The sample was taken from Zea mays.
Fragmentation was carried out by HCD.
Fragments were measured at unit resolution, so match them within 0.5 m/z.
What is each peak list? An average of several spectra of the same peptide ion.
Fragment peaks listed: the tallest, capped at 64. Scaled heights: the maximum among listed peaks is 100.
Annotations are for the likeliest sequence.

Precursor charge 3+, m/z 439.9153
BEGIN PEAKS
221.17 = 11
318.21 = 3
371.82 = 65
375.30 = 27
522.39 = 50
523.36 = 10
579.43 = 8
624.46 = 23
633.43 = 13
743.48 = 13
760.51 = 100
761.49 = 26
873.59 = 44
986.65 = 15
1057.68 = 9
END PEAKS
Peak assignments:
- y3, 375.30
- y4, 522.39
- y6, 760.51
- y7, 873.59
- y8, 986.65
- y9, 1057.68
- y6-17, 743.48
- y6-18^2, 371.82
- y4+i, 523.36
- y6+i, 761.49
Top hit: YPALLHTFSIR
ID confidence: 99%
Competing matches: none found
Elemental formula: C63H96N16O15 | Explained intensity: 86% | Bonds covered: 6 of 10